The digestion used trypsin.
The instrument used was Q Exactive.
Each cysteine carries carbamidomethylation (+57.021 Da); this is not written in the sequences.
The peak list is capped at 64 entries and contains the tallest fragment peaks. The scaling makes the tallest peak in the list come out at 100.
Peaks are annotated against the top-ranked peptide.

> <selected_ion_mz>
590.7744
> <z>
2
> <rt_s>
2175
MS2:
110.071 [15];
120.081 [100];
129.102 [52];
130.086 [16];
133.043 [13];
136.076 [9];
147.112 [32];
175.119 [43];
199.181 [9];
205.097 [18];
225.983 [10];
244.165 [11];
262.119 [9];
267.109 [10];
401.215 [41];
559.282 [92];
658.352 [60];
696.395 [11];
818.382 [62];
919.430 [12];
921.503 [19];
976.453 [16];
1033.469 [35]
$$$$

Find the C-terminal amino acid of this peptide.
Arginine, written R.

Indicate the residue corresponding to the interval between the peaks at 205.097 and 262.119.
Peak-to-peak difference 57.022; matches glycine (G), residue mass 57.021.

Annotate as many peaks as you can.
175.12 y1 +R | 401.22 y3 +PE | 559.28 y5 +GT | 658.35 y6 +V | 818.38 y7 +C | 919.43 y8 +T | 976.45 y9 +G | 1033.47 y10 +G | 205.10 b2 +FG | 262.12 b3 +G | 120.08 Imm-F | 133.04 Imm-C(cam)

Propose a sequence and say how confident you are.
FGGTCVGTPER (prob. 99%)

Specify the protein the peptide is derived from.
ACT domain-containing protein (LOC101264587, A0A3Q7JLU5), residues 94 to 104.

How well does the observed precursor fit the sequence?
Compared with the calculated m/z (590.7744), the error amounts to 0.0 ppm.